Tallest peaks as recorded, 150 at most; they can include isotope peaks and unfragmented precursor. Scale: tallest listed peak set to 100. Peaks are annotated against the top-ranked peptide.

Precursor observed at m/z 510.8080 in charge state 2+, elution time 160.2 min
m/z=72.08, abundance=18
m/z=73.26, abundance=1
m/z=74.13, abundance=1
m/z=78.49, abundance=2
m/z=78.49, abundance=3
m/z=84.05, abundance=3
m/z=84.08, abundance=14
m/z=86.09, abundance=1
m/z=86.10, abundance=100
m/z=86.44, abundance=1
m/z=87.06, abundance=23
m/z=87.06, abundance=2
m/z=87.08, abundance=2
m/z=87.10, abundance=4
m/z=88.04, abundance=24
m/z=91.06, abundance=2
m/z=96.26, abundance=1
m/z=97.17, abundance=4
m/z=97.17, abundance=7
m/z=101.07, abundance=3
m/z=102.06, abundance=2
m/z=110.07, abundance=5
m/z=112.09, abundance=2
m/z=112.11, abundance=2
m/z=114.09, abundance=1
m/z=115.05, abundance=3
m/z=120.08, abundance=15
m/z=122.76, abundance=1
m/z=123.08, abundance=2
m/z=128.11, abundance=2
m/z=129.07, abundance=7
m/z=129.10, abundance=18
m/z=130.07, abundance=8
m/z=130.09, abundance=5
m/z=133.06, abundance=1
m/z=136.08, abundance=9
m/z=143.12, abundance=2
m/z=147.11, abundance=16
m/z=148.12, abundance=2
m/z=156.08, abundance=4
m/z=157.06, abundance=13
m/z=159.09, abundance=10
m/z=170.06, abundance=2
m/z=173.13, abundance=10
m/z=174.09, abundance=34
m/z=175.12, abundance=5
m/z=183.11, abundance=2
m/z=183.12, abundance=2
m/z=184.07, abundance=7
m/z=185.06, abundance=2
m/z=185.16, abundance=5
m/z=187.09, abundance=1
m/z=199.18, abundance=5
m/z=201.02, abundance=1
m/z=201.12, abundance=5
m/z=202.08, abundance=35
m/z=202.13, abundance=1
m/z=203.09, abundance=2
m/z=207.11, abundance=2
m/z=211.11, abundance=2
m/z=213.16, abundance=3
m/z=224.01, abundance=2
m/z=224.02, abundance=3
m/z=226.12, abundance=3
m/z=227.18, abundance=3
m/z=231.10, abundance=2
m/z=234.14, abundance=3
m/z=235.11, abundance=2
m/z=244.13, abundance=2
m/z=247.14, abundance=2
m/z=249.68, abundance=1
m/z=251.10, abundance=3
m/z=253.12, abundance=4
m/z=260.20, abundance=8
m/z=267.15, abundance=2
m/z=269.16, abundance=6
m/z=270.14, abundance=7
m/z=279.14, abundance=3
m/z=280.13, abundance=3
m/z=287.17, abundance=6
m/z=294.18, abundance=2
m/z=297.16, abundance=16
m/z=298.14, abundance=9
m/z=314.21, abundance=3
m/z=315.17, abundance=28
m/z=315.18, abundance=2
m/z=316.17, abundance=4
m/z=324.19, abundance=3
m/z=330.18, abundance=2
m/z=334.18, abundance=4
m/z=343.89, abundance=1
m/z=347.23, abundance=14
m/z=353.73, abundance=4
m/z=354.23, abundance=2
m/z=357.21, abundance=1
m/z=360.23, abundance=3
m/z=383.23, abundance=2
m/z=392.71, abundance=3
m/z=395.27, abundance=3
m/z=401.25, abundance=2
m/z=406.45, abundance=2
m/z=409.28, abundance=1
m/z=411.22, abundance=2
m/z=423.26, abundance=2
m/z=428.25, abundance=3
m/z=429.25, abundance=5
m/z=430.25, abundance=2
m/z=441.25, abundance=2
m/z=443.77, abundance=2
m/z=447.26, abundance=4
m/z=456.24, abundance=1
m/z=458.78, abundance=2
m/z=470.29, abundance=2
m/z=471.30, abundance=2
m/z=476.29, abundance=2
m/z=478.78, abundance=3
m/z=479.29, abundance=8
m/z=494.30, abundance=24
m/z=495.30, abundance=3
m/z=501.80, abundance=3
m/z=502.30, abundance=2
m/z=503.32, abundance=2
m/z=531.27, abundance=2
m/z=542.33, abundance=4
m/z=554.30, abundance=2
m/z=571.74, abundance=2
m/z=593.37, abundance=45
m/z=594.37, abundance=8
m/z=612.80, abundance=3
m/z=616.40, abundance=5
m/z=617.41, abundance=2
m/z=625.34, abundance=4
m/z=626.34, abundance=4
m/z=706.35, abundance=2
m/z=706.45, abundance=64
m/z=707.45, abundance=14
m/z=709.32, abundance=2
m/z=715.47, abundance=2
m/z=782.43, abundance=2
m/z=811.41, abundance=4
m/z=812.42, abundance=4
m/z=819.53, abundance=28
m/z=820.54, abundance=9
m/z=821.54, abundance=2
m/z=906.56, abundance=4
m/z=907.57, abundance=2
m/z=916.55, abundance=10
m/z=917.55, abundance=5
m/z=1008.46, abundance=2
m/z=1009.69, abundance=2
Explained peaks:
147.11: y1 +K
260.20: y2 +I
347.23: y3 +S
494.30: y4 +F
593.37: y5 +V
706.45: y6 +I
353.73: y6++
819.53: y7 +L
906.56: y8 +S
202.08: b2 +NS
315.17: b3 +L
428.25: b4 +I
129.10: y1-H2O
130.09: y1-NH3
476.29: y4-H2O
184.07: b2-H2O
185.06: b2-NH3
297.16: b3-H2O
298.14: b3-NH3
411.22: b4-NH3
87.06: a1
174.09: a2
287.17: a3
501.80: parent-H2O++
173.13: int(SL-CO)
183.11: int(SL-H2O)
185.16: int(IV-CO)
199.18: int(LI-CO)
201.12: int(SL)
207.11: int(FS-CO)
213.16: int(IV)
227.18: int(LI)
235.11: int(FS)
247.14: int(VF)
314.21: int(SLI)
316.17: int(VFS-H2O)
334.18: int(VFS)
360.23: int(IVF)
447.26: int(IVFS)
72.08: imm. V
84.08: imm. K-NH3
86.10: imm. L/I
120.08: imm. F
148.12: y1 isotope
202.13: int(SL) isotope
203.09: b2 isotope
354.23: y6++ isotope
495.30: y4 isotope
502.30: parent-H2O++ isotope
594.37: y5 isotope
707.45: y6 isotope
820.54: y7 isotope
821.54: y7 2nd isotope
907.57: y8 isotope
Possible peptides:
  NSLIVFSIK - 99%
Modified residues: none; Matched intensity: 68%; Backbone bonds with an ion: 8 of 8; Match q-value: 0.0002; From protein: Protein unc-13 homolog 4B (stac, Q9VBY8); Position in protein: 1074-1082; Species: Drosophila melanogaster; Measured neutral mass: 1019.601 Da; Order not shown by the fragments: none

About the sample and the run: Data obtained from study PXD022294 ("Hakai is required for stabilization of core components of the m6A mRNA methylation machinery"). organism=Drosophila melanogaster. The proteins were cleaved with trypsin. Tandem mass spectra were obtained on Q Exactive Plus by means of HCD fragmentation.